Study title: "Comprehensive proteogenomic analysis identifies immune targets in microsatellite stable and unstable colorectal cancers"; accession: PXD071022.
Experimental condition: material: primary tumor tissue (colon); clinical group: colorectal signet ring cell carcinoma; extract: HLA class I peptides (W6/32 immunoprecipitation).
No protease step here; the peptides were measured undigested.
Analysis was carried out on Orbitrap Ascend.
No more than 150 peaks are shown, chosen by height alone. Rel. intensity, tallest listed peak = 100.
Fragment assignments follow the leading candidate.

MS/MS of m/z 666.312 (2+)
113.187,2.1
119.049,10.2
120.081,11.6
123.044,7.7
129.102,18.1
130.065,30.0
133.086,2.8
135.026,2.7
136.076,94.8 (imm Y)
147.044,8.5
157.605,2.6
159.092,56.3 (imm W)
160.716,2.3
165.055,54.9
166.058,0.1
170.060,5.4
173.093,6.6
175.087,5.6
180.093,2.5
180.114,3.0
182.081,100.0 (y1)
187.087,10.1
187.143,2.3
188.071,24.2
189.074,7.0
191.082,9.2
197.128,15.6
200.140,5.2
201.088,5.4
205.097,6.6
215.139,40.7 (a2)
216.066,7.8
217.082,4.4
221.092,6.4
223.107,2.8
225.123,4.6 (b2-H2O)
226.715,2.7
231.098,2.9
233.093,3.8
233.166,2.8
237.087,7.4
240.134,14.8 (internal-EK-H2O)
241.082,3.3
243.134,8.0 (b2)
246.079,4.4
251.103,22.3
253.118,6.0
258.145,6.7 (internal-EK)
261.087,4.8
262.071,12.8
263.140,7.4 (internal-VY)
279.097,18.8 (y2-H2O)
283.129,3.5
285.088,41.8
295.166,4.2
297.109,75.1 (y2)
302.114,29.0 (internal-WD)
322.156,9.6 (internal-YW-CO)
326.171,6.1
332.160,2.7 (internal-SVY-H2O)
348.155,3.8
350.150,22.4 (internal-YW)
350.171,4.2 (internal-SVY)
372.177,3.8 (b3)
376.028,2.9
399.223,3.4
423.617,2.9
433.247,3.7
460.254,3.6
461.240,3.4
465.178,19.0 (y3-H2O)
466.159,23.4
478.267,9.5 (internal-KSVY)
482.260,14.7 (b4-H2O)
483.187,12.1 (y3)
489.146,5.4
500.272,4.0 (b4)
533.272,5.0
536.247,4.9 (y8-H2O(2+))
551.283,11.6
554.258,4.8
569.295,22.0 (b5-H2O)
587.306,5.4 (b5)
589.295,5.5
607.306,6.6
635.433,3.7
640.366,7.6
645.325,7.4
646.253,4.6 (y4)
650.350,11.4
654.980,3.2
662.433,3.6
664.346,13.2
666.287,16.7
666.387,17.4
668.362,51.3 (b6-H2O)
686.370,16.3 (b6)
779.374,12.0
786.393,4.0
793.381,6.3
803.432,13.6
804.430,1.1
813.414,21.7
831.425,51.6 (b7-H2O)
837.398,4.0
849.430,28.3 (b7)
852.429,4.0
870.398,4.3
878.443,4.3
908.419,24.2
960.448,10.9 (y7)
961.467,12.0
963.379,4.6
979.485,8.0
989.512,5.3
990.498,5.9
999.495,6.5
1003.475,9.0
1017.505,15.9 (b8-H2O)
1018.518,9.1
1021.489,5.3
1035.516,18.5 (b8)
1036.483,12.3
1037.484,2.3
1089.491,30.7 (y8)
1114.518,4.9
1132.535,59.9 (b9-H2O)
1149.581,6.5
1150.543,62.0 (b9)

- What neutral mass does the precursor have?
  Taking the proton mass 1.00728 off the m/z and then multiplying by 2 gives 1330.609 Da.

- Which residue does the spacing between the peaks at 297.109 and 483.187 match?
  Delta = 186.078; match: tryptophan (W) (residue mass 186.079).

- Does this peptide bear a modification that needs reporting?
  Negative.

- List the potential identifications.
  {"ELEKSVYWDY": "99%"}

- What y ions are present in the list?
  y1, y2, y3, y4, y7 and y8.